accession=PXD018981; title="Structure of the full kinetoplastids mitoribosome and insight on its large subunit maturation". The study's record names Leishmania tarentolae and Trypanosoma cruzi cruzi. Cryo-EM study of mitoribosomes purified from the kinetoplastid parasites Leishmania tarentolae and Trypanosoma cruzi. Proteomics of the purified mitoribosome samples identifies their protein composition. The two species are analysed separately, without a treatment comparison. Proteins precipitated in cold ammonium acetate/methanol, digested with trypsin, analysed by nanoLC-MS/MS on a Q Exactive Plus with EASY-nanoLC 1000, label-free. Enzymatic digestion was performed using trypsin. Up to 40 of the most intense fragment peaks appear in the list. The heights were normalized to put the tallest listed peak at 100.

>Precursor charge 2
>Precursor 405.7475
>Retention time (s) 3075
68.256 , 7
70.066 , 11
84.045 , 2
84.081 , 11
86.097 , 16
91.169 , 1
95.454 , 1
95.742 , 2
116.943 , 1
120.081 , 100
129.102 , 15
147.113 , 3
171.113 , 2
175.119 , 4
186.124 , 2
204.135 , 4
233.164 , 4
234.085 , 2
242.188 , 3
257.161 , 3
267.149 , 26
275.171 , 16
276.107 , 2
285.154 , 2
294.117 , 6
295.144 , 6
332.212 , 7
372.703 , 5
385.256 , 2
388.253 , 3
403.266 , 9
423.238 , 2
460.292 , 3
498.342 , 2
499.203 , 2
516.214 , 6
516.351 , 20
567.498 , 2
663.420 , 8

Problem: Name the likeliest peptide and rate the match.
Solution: FFIKAGK (prob. 0.99)

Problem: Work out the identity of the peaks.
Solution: {"84.08": "imm K-NH3", "86.10": "imm L/I", "120.08": "imm F", "129.10": "y1-H2O", "147.11": "y1", "186.12": "y2-H2O", "204.14": "y2", "242.19": "internal IK", "257.16": "y3-H2O", "267.15": "a2", "275.17": "y3", "295.14": "b2", "332.21": "y6²⁺", "385.26": "y4-H2O", "403.27": "y4", "460.29": "internal FIKA", "516.35": "y5", "663.42": "y6"}

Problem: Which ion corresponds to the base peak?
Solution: The annotation at m/z 120.081 is imm F, which stands for the immonium ion of phenylalanine.